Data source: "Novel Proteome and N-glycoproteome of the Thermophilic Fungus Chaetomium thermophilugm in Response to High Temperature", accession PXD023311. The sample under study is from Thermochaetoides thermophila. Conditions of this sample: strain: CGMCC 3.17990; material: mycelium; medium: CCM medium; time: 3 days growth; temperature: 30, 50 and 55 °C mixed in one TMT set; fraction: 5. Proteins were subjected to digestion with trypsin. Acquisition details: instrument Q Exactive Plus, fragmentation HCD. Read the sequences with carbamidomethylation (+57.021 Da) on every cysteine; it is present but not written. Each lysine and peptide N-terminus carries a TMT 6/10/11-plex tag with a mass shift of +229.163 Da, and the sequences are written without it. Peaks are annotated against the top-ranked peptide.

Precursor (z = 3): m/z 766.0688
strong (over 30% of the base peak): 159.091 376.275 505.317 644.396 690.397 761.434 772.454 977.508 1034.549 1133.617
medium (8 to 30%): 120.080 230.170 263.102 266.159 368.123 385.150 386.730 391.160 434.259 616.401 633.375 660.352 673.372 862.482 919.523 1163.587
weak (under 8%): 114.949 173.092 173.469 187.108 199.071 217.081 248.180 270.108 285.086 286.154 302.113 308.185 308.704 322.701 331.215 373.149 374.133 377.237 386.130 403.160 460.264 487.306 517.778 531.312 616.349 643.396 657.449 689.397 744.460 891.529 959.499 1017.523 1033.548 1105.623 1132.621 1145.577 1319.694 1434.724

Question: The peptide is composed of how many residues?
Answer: A total of 16 residues.

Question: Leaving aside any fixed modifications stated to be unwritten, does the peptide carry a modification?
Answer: No, there is none to report.

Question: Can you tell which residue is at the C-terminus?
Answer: Lysine [K].

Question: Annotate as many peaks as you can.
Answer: y1 +K = 376.275 | y2 +E = 505.317 | y3 +Q = 633.375 | y4 +G = 690.397 | y5 +A = 761.434 | y6 +T = 862.482 | y7 +D = 977.508 | y8 +W = 1163.587 | b1 +F = 377.237 | b2 +G = 434.259 | b3 +P = 531.312 | b4 +I = 644.396 | b5 +Q = 772.454 | b6 +F = 919.523 | b7 +D = 1034.549 | b8 +V = 1133.617 | b9 +W = 1319.694 | b10 +D = 1434.724 | y2-18 = 487.306 | y3-17 = 616.349 | y3-18(2+) = 308.185 | y4-17 = 673.372 | y7-18 = 959.499 | y8-18 = 1145.577 | b7-17 = 1017.523 | a4 = 616.401 | a5 = 744.460 | a6 = 891.529 | a8 = 1105.623 | internal TA = 173.092 | internal DT-18 = 199.071 | internal DT = 217.081 | internal FD = 263.102 | internal VW = 286.154 | internal WD = 302.113 | internal WDT-18 = 385.150 | internal QFD = 391.160 | internal WDT = 403.160 | imm F = 120.080 | imm W = 159.091 | intact tag = 230.170

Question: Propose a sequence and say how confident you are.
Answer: FGPIQFDVWDTAGQEK (firm)

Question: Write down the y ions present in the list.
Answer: y1, y2, y3, y4, y5, y6, y7 and y8.

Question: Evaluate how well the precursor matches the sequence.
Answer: The deviation from the calculated m/z of 766.0720 is -4.2 ppm.

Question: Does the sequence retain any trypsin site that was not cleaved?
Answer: Count: 0.